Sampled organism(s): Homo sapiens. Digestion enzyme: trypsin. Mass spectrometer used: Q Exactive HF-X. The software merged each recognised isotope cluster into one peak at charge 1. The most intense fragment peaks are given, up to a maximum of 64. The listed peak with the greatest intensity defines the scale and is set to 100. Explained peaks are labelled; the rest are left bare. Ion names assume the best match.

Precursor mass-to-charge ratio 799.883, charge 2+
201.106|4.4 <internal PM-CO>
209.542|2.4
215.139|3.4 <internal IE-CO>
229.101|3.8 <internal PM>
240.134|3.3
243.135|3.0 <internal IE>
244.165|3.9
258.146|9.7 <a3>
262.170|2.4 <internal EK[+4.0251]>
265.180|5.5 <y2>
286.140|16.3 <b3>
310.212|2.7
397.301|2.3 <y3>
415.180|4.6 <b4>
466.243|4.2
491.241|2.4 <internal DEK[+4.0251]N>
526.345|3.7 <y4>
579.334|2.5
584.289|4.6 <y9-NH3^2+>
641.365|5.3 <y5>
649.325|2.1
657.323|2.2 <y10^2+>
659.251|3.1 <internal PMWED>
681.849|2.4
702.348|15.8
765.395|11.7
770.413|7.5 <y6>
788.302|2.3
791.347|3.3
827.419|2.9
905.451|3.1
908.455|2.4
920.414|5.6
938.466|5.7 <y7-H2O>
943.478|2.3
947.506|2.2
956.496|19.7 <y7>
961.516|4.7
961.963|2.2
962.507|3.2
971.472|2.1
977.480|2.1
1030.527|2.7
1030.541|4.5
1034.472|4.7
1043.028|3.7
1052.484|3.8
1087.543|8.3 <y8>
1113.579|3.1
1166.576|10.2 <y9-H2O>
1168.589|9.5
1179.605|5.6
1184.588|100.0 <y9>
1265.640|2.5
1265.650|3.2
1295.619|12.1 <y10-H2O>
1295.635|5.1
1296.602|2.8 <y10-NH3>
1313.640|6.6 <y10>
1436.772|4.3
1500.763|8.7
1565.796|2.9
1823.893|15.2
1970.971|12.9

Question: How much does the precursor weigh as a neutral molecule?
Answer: 1597.751 Da = 2 × (m/z − 1.00728).

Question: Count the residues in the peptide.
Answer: Peptide length = 13 residues.

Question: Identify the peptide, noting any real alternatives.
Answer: DGIEPMWEDEK[+4.0251]NK[+4.0251]
Probability correct: 99%
Not ruled out: nothing close

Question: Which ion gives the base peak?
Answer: The ion observed at m/z 1184.588 is y9. It represents the last 9 residues (PMWEDEKNK), charge 1+.